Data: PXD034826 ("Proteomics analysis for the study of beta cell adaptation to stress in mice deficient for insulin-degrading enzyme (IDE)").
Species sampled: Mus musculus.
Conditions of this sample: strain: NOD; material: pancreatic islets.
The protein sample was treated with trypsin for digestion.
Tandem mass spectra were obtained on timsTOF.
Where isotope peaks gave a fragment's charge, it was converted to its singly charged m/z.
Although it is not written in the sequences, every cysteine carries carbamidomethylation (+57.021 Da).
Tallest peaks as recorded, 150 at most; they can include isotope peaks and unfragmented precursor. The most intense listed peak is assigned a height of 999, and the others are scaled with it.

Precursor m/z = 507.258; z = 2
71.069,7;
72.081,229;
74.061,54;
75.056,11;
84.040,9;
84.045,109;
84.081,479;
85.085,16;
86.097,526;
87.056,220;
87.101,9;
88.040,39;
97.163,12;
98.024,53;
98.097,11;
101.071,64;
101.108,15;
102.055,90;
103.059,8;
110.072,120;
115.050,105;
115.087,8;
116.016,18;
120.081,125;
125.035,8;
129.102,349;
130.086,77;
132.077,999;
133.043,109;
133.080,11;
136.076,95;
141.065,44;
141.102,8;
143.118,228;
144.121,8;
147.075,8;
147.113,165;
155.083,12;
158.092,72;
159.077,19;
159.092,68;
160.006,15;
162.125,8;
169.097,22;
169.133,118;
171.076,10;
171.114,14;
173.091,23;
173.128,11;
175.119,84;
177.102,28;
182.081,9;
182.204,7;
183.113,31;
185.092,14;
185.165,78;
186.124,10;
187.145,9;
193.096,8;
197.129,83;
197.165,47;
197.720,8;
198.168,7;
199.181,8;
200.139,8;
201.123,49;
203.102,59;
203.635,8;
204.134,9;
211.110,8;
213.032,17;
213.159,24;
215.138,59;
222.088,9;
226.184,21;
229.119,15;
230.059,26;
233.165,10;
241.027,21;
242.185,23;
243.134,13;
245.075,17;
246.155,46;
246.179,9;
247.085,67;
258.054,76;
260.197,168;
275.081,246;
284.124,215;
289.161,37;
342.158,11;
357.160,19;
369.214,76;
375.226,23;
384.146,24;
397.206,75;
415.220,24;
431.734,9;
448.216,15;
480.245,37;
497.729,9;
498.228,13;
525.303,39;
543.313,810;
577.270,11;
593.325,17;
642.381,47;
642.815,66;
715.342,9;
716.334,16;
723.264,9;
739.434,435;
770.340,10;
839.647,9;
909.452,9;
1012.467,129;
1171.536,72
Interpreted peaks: y5 at 543.313, L/I immonium at 86.097, K-NH3 immonium at 84.081, y7 at 739.434, y1-H2O at 129.102, b2 at 275.081, V immonium at 72.081, a1 at 87.056, int. PAD at 284.124, y2 at 260.197, y1 at 147.113, C(cam) immonium at 133.043, y1-NH3 at 130.086, b2-NH3 at 258.054, int. PADL at 397.206, a2 at 247.085, y6 at 642.381, D immonium at 88.040, y5-H2O at 525.303, int. PVPAD at 480.245, y2-H2O at 242.185, y3 at 375.226, int. CPV at 357.160, int. PVPADL at 593.325, K-NH3 immonium isotope at 85.085, K immonium at 101.108, L/I immonium isotope at 87.101
Possible identities:
1. NCPVPADLK (prob. 0.99)
Modifications: only the fixed ones | Molecular formula: C43H72N12O14S | Calculated monoisotopic mass: 1012.5012 Da | Share of listed intensity explained: 53% | Backbone bonds with an ion: 6 of 8 | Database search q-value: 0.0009 | Organism: Mus musculus | Precursor neutral mass: 1012.501 Da | Order not fixed by the main ion series: N1-C2, P5-A6